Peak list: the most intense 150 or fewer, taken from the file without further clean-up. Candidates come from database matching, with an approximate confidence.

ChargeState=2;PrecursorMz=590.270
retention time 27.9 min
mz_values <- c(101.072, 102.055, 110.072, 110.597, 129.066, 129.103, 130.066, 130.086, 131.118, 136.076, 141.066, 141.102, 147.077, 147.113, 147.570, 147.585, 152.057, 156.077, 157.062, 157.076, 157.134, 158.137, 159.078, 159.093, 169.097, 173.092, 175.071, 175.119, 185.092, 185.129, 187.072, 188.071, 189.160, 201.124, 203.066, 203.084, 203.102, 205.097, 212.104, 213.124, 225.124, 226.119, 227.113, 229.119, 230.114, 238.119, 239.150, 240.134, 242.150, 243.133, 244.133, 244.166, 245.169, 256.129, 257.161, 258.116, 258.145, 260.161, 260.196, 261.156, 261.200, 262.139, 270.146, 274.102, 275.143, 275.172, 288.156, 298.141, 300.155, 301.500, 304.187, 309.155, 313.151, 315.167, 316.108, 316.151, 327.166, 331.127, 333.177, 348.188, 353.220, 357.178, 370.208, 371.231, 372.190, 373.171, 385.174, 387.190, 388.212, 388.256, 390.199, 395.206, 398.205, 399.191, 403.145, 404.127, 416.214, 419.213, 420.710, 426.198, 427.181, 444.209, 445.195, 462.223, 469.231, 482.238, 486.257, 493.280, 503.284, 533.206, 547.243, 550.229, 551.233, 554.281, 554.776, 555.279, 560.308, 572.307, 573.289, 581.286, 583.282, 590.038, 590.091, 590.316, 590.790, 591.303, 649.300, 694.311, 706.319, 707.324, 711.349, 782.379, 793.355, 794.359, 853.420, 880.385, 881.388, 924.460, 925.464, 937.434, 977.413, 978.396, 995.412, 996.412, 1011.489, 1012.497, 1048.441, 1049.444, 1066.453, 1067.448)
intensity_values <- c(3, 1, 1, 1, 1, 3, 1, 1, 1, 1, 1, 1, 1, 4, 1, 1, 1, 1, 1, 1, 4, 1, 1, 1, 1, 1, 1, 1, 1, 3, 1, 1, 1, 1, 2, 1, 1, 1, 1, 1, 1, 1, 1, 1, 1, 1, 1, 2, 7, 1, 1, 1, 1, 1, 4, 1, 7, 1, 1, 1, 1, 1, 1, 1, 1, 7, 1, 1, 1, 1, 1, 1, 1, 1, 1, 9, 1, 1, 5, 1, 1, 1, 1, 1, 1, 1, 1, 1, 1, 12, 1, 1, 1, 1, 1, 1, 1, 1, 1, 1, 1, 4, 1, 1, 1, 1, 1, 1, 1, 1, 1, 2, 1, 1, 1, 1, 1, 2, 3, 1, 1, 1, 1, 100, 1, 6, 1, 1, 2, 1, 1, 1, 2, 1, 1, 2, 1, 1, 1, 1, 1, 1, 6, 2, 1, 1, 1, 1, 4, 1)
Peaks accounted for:
101.072 imm(Q)
129.103 y1-H2O
130.086 y1-NH3
147.113 y1
157.134 a2
158.137 a2 isotope
185.129 b2
244.133 y2-H2O
262.139 y2
274.102 int(ADS)
300.155 b3
316.151 y5-H2O++
372.190 y3-H2O
373.171 y3-NH3
387.190 b4
390.199 y3
404.127 int(C[+57.0215]QD)
533.206 y4-NH3
550.229 y4
551.233 y4 isotope
649.300 y5
706.319 y6
707.324 y6 isotope
793.355 y7
794.359 y7 isotope
880.385 y8
881.388 y8 isotope
995.412 y9
996.412 y9 isotope
1048.441 y10-H2O
1049.444 y10-H2O isotope
1066.453 y10
1067.448 y10 isotope
Rank 1: IADSSGVC[+57.0215]QDK
Estimated confidence: very strong, 99%
Modifications: carbamidomethylation on C8; Molecular formula: C46H78N14O20S; Theoretical neutral mass: 1178.5238 Da; Explained intensity: 21%; Bond coverage: 10 of 10; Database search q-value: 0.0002; Protein match: Flavin containing dimethylaniline monoxygenase 4 (PRRC2C, A0A8V0YP40); Taxon: Gallus gallus; Observed mass: 1178.525 Da

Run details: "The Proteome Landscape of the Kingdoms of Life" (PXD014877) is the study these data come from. Conditions of this sample: organism: Gallus gallus; fraction: high-pH fraction 7. Protein cleavage by trypsin. Fragmentation by HCD; spectra measured on Q Exactive.